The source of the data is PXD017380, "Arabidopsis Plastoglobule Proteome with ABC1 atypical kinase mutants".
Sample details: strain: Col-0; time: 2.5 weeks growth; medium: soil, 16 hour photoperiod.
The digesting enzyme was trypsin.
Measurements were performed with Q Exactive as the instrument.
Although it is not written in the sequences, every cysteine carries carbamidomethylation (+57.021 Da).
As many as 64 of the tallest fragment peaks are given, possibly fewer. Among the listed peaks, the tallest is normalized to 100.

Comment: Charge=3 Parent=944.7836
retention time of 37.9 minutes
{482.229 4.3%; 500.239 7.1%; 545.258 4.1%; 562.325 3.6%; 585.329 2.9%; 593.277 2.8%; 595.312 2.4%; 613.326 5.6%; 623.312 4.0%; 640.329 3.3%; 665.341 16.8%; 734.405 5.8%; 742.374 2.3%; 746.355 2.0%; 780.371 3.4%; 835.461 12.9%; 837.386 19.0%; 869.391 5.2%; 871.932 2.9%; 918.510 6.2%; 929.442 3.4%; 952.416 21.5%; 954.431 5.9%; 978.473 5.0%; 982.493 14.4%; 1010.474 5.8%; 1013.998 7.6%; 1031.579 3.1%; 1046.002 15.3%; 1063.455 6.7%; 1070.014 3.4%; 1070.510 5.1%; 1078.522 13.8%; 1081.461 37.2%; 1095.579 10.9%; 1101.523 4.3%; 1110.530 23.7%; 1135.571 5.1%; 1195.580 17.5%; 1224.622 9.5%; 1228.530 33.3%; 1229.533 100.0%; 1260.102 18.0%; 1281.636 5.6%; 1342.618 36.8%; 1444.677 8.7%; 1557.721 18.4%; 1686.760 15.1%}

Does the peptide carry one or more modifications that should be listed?
Yes, this peptide has oxidation on M12 and oxidation on M17.

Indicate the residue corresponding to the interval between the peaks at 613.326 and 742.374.
Gap: 129.048 | Match: glutamate (E) | Residue mass: 129.043

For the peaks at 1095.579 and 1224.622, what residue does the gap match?
The step is 129.043; glutamate (E) has residue mass 129.043 and matches it.

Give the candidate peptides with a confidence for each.
ALEEGIEAYDKM(ox)QNELM(ox)TATNSLTK [0.99]

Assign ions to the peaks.
562.325	y5
734.405	y7
835.461	y8
982.493	y9
1095.579	y10
1224.622	y11
1010.474	y17++
1046.002	y18++
1110.530	y19++
1195.580	y21++
1260.102	y22++
500.239	b5
613.326	b6
742.374	b7
869.391	b15++
1031.579	y10-CH4SO
1013.998	y18-CH4SO++
1078.522	y19-CH4SO++
1101.523	y19-H2O++
482.229	b5-H2O
595.312	b6-H2O
585.329	a6

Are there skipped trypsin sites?
After K11; 1 in total.

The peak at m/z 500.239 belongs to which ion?
m/z 500.239 is b5: the first 5 residues (ALEEG), charge 1+.

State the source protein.
Dimethylallyl, adenosine tRNA methylthiotransferase (At1g62780, Q8VY70), residues 153 to 177; number of other genes with the same peptide: 2.